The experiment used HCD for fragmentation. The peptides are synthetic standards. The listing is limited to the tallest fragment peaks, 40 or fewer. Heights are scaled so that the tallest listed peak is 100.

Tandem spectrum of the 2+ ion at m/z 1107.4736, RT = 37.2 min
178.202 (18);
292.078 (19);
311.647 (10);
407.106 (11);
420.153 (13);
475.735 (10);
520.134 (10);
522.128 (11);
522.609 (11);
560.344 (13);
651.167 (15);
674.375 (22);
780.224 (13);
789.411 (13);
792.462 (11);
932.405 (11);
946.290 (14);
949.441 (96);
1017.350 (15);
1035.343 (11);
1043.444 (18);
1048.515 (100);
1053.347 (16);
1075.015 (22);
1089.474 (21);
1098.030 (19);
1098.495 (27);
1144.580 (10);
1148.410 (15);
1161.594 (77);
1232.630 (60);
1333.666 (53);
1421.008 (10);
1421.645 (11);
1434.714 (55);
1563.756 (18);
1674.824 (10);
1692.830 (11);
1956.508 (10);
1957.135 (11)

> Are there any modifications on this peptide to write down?
Yes, this peptide has carbamidomethylation on C2 and carbamidomethylation on C12.

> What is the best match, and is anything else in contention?
1. MC(cam)DDEETTALVC(cam)DNGSGLVK | 99%

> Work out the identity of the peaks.
560.344 [y6], 674.375 [y7], 789.411 [y8], 949.441 [y9], 1048.515 [y10], 1161.594 [y11], 1232.630 [y12], 1333.666 [y13], 1434.714 [y14], 1563.756 [y15], 1692.830 [y16], 292.078 [b2], 407.106 [b3], 522.128 [b4], 651.167 [b5], 780.224 [b6], 1053.347 [b9], 932.405 [y9-17], 1144.580 [y11-17], 1674.824 [y16-18], 1035.343 [b9-18], 1148.410 [b10-18], 520.134 [C(cam)DDE internal]

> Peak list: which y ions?
y6, y7, y8, y9, y10, y11, y12, y13, y14, y15 and y16.

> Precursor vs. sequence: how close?
From the calculated m/z, 1107.4716, an error of +1.8 ppm follows.

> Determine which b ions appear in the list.
b2, b3, b4, b5, b6 and b9.

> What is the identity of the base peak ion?
At m/z 1048.515 the ion is y10, which denotes the last 10 residues (VCDNGSGLVK), charge 1+.